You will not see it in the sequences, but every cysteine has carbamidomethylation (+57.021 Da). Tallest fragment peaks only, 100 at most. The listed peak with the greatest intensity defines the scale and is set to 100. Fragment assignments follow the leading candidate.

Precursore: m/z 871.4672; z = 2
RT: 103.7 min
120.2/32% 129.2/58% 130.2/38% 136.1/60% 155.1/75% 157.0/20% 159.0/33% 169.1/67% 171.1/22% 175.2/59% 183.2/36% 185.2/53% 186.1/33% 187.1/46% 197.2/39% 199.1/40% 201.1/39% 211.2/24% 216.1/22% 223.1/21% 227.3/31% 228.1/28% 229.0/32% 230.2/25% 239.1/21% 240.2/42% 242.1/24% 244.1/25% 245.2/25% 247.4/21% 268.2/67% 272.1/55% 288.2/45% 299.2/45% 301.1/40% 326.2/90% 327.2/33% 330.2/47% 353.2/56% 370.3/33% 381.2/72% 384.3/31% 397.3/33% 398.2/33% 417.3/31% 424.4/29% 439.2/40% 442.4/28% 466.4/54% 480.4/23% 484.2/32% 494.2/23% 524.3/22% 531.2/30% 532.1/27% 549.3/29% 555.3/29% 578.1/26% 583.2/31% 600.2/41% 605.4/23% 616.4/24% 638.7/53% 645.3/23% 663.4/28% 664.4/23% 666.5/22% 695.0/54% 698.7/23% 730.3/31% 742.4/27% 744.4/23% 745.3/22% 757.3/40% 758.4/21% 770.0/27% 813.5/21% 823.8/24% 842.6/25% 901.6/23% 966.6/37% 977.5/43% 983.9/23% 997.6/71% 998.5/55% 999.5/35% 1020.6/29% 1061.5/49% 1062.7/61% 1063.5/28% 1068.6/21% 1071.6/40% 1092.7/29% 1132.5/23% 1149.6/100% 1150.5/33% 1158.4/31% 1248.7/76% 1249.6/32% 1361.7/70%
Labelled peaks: [(175.2, "y1"), (272.1, "y2"), (549.3, "y4"), (977.5, "y7"), (1092.7, "y8"), (1149.6, "y9"), (1248.7, "y10"), (1361.7, "y11"), (155.1, "b2"), (268.2, "b3"), (381.2, "b4"), (494.2, "b5"), (645.3, "y5-NH3"), (240.2, "a3"), (136.1, "Imm-Y"), (159.0, "Imm-W"), (1150.5, "y9 M+1"), (1249.6, "y10 M+1")]
What it could be: {"GPLLLVGDEWLYNPR": "99%"}
Theoretical neutral mass: 1740.9199 Da
Precursor mass error: -0.0 ppm
Share of listed intensity explained: 25%
Cleavages seen: 10 of 14
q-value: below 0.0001
Protein's organism: Mycolicibacterium smegmatis
Observed mass: 1740.920 Da
Order not shown by the fragments: G1-P2, E9-L11, Y12-N13

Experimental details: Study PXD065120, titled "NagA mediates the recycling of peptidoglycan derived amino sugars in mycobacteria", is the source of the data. The sample material stems from Mycolicibacterium smegmatis. Sample details: material: whole cells; medium: Middlebrook 7H9; time: mid-exponential phase (OD600 0.8); genotype: nagA deletion mutant. Proteins were digested with trypsin. MS instrument: Orbitrap Fusion. Fragments were measured at unit resolution, so match them within 0.5 m/z.